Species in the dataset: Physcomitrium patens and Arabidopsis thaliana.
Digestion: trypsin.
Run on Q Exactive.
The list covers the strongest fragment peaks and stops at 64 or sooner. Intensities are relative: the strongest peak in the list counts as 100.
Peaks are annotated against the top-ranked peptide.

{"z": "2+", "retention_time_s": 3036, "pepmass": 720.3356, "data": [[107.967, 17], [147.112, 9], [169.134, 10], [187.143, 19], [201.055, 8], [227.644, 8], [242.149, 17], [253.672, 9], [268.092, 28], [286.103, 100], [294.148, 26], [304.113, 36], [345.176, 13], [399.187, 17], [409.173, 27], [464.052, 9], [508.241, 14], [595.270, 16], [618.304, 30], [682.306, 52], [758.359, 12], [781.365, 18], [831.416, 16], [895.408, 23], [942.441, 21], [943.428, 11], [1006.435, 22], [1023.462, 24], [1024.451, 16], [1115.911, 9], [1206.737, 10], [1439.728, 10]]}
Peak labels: 147.11 is y(1); 294.15 is y(2); 409.17 is y(3); 508.24 is y(4); 595.27 is y(5); 682.31 is y(6); 781.37 is y(7); 895.41 is y(8); 1023.46 is y(9); 304.11 is b(3); 758.36 is b(7); 345.18 is y(3)-CH4SO; 618.30 is y(6)-CH4SO; 831.42 is y(8)-CH4SO; 1006.44 is y(9)-NH3; 286.10 is b(3)-H2O; 399.19 is b(4)-H2O; 242.15 is int(IQ)
Rank 1: DSTIQNVSSVDM[Oxidation]K (prob. 0.99)
Modifications: oxidation on M12
Formula: C57H98N16O25S
Error: -3.0 ppm
Explained intensity: 72%
Bonds covered: 10 of 12
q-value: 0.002
Neutral mass: 1438.657 Da
Stretches of unproven order: D1-T3